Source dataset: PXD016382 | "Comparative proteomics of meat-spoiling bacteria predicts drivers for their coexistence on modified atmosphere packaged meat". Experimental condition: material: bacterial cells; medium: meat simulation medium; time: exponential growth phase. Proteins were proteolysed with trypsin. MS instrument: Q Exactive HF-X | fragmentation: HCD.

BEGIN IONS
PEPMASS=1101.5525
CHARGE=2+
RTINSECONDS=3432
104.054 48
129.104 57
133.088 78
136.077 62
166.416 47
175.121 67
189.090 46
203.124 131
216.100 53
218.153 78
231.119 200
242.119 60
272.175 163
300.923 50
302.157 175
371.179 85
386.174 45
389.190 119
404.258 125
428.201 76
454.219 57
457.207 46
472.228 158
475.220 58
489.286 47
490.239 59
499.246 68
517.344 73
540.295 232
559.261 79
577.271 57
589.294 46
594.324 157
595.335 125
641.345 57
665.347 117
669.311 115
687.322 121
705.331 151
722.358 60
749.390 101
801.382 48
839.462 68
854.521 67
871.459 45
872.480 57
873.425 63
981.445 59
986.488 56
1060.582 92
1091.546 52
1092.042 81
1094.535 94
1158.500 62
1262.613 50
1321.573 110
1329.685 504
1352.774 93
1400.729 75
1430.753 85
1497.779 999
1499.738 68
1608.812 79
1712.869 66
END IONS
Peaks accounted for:
218.153: y2
404.258: y4
517.344: y5
1060.582: y9
1329.685: y12
665.347: y12++
1400.729: y13
1497.779: y14
749.390: y14++
1712.869: y16
231.119: b2
302.157: b3
389.190: b4
490.239: b5
577.271: b6
705.331: b7
873.425: b9
129.104: y1-H2O
1608.812: y15-NH3
371.179: b4-H2O
472.228: b5-H2O
559.261: b6-H2O
687.322: b7-H2O
203.124: a2
189.090: int ST
216.100: int SQ
104.054: imm. M
Candidate: MVASTSQPAPGDWEEVLSVAK
Reliability: 0.99
Elemental formula: C96H152N24O33S
Monoisotopic mass: 2201.0674 Da
Precursor error: +10.4 ppm
Intensity explained: 58%
Bonds covered: 12 of 20
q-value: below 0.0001
Precursor neutral mass: 2201.090 Da
Residues whose order the peaks leave open: M1-V2, P10-D12, W13-V16, S18-V19, A20-K21